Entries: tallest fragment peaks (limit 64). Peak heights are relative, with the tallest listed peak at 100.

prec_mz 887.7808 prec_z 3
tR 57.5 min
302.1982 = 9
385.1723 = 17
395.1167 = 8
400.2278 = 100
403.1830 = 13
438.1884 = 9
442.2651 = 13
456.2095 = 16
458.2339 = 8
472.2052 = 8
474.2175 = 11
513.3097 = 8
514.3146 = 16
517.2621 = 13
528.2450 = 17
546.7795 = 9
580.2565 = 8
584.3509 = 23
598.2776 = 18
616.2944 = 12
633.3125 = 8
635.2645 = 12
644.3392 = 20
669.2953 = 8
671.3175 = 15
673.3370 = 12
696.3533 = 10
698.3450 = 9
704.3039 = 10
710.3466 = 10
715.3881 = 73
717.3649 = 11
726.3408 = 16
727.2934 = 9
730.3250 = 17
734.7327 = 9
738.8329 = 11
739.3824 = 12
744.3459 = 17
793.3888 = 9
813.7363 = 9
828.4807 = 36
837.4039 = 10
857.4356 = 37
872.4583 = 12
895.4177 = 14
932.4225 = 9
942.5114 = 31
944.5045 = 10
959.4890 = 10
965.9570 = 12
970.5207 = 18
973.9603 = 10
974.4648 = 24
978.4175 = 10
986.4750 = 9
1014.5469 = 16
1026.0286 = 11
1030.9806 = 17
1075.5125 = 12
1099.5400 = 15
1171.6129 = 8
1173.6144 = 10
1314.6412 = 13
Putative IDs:
1) SVTDAAAQILMNM[+15.9949]QGTANLMAIPQR (tentative)
2) SVTDAAAQILM[+15.9949]NMQGTANLMAIPQR (tentative)
Source protein: Portal protein (11, Q9B0B0)
Location: 241-265
Protein's organism: Mycobacterium phage
Observed mass: 2660.321 Da
Matched peaks for the first candidate: b4-H2O = 385.17, y3 = 400.23, b4 = 403.18, b5-H2O = 456.21, b5 = 474.22, y4 = 513.31, y5 = 584.35, b7-H2O = 598.28, b7 = 616.29, y6 = 715.39, b8-H2O = 726.34, b8 = 744.35, y7 = 828.48, y15-H2O²⁺ = 837.40, b9 = 857.44, y8 = 942.51, y17²⁺ = 959.49, b10 = 970.52, y11 = 1171.61

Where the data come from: The sample under study is from Mycobacterium phage Bxb1. Experimental condition: material: purified phage particles; extract: SDS lysate, S-trap tryptic digest. The proteins underwent trypsin digestion. Mass spectrometer: timsTOF Pro 2.